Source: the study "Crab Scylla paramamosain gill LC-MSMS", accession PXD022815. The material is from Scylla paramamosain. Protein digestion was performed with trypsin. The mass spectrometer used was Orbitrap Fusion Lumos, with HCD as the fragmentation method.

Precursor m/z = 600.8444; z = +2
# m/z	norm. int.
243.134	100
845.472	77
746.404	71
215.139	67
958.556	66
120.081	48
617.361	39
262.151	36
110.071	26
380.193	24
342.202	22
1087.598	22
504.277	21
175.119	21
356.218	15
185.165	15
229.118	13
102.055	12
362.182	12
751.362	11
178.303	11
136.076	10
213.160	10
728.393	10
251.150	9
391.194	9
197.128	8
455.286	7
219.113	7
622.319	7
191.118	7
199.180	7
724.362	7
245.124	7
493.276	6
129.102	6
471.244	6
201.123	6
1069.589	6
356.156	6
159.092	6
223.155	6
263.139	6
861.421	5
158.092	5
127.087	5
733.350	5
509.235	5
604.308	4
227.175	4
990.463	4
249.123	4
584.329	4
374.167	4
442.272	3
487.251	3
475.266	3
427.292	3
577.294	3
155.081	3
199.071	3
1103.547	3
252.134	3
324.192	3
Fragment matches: b2+ = 243.134, y7+ = 845.472, y6+ = 746.404, a2+ = 215.139, y8+ = 958.556, y5+ = 617.361, y2+ = 262.151, EIV internal = 342.202, y9+ = 1087.598, y4+ = 504.277, y1+ = 175.119, b3+ = 356.218, IV-CO internal = 185.165, VE internal = 229.118, E immonium = 102.055, IV internal = 213.160, y6-H2O+ = 728.393, y3+ = 391.194, b4+ = 455.286, II-CO internal = 199.180, y2-NH3+ = 245.124, EIVE internal = 471.244, VE-CO internal = 201.123, y9-H2O+ = 1069.589, y1-NH3+ = 158.092, II internal = 227.175, b5+ = 584.329, y3-NH3+ = 374.167, y4-NH3+ = 487.251, a4+ = 427.292, EIV-H2O internal = 324.192
Best match: IEIVEIIESR
Certainty: 0.99
Alternatives: n/a
Precursor error: -1.6 ppm | Explained intensity: 72% | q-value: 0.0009 | Observed mass: 1199.674 Da | Termini: one end was not made by the enzyme | Order taken from the database: none